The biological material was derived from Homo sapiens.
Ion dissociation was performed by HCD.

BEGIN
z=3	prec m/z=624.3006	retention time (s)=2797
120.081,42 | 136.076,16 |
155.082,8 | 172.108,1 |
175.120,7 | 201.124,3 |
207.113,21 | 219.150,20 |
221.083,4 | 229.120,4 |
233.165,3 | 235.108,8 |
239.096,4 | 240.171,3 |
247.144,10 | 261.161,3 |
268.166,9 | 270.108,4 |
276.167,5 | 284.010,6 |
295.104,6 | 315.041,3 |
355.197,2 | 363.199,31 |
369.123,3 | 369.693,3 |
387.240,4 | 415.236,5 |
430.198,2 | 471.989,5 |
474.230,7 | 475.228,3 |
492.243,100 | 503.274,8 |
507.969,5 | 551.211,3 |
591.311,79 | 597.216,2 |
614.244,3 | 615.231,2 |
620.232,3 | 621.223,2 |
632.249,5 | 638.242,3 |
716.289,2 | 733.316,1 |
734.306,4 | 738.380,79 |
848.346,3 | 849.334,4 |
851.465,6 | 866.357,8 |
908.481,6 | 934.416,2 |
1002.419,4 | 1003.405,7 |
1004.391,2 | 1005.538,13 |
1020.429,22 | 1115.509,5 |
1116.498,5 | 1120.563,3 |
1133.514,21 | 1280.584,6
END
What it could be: {"AYSDNSLDPGLFVESTR": 0.99}
Mods: none; Chemical formula: C81H123N21O30; Monoisotopic mass: 1869.8745 Da; Cleavages seen: 13 of 16; Protein match: Max-like protein X (MLX, Q9UH92); Neutral mass: 1869.880 Da
Peak assignments:
imm F: 120.081
imm Y: 136.076
int. PG: 155.082
y1: 175.120
int. SL: 201.124
a2: 207.113
int. FV-CO: 219.150
int. LD: 229.120
int. LF-CO: 233.165
b2: 235.108
int. FV: 247.144
int. LF: 261.161
int. PGL: 268.166
int. DPG: 270.108
y2: 276.167
y3: 363.199
y6^2+: 369.693
int. PGLF: 415.236
int. DNSL: 430.198
y4-H2O: 474.230
y4: 492.243
y9^2+: 503.274
b5: 551.211
y5: 591.311
b6-H2O: 620.232
b6-NH3: 621.223
b6: 638.242
b7-H2O: 733.316
b7-NH3: 734.306
y6: 738.380
b8-H2O: 848.346
b8-NH3: 849.334
y7: 851.465
b8: 866.357
y8: 908.481
b10-H2O: 1002.419
b10-NH3: 1003.405
y9: 1005.538
b10: 1020.429
b11-H2O: 1115.509
y10: 1120.563
b11: 1133.514
b12: 1280.584